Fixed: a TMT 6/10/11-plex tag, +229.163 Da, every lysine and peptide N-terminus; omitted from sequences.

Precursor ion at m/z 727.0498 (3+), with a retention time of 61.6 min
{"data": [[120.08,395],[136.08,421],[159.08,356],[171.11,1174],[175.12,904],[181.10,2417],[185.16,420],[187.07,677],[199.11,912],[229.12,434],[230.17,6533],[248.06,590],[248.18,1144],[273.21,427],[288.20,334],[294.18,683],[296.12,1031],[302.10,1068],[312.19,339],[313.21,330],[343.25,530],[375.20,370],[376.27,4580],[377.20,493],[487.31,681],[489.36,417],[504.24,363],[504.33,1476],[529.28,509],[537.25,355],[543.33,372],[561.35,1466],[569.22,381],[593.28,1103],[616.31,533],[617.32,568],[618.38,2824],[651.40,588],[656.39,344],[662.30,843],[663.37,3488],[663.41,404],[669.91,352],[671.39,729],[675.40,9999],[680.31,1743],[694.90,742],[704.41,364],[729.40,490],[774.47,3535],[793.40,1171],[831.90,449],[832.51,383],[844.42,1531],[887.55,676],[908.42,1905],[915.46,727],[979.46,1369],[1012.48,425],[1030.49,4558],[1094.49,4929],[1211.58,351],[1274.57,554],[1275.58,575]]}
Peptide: M[Oxidation]SESLDADPTLVGGGQK
Match confidence: 0.99
Formula: C86[13C]8H157N21[15N]2O33S; Calculated monoisotopic mass: 2178.1244 Da; Mass error: +1.5 ppm; Cleavages seen: 14 of 16; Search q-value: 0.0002; Source protein: Ras-related protein Rab-3 (Rab3, P25228); Protein positions: 186-202; Species: Drosophila melanogaster; Precursor neutral mass: 2178.128 Da; Order taken from the database: S2-E3, P9-T10
Ions assigned:
159.08: int. DA-CO
171.11: int. PT-CO
181.10: int. PT-H2O
187.07: int. DA
199.11: int. PT
229.12: int. LD
230.17: cleaved tag
294.18: int. PTL-H2O
302.10: int. DAD
312.19: int. PTL
376.27: y1
377.20: b1
487.31: y2-NH3
504.33: y2
529.28: b3-CH4SO
543.33: y9^2
561.35: y3
593.28: b3
616.31: b4-CH4SO
618.38: y4
662.30: b4-H2O
675.40: y5
680.31: b4
729.40: b5-CH4SO
774.47: y6
793.40: b5
844.42: b6-CH4SO
887.55: y7
908.42: b6
915.46: b7-CH4SO
979.46: b7
1030.49: b8-CH4SO
1094.49: b8
1274.57: b10-H2O
1275.58: b10-H2O+i

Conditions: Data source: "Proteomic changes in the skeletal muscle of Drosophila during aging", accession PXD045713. The sample originates from Drosophila melanogaster. Sample conditions: run type: fraction series; strain: w1118; material: thorax (skeletal muscle), male; mixed conditions: age 1 week and 8 weeks; fraction: 10. Peptides were produced with trypsin as the protease. Acquisition details: instrument Orbitrap Fusion, fragmentation HCD.